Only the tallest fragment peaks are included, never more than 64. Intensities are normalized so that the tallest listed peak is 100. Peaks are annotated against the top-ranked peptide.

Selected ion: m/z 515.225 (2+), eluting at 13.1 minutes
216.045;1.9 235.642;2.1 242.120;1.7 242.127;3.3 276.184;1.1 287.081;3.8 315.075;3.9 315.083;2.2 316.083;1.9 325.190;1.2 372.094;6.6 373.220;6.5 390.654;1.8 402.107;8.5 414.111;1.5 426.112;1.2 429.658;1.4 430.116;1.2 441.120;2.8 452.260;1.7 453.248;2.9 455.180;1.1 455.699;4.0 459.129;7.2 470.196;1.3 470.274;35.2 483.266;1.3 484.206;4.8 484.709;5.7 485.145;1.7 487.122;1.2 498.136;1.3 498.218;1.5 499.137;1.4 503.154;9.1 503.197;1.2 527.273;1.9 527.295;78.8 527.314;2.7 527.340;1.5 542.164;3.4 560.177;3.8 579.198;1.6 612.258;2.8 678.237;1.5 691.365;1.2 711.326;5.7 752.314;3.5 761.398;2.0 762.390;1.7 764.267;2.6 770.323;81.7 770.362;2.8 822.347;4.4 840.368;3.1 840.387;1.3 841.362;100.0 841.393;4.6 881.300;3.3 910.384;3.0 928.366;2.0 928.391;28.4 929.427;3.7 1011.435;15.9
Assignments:
373.220 y_3 +PTR
470.274 y_4 +P
235.642 y_4 2+
527.295 y_5 +G
770.323 y_6 +Y[Phospho]
841.362 y_7 +A
928.391 y_8 +S
503.154 b_4
560.177 b_5 +G
452.260 y_4-H2O
453.248 y_4-NH3
752.314 y_6-H2O
910.384 y_8-H2O
455.699 y_8-H2O 2+
485.145 b_4-H2O
542.164 b_5-H2O
287.081 internal-AY[Phospho]-CO
315.075 internal-AY[Phospho]
372.094 internal-AY[Phospho]G
402.107 internal-SAY[Phospho]
459.129 internal-SAY[Phospho]G
Sequences that fit:
#1 TSAY[Phospho]GPPTR [high]
Molecular formula: C41H65N12O17P | Calculated monoisotopic mass: 1028.4328 Da | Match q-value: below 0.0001 | From protein: WW domain-binding protein 11 (WBP11, Q9Y2W2) | Location: 170-178 | Protein's organism: Homo sapiens | Precursor neutral mass: 1028.435 Da

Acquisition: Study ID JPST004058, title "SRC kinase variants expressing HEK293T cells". Source species: Homo sapiens. Sample details: strain: HEK293T; material: cell lysate; extract: TiO2 phosphopeptide enrichment. The proteins underwent trypsin digestion.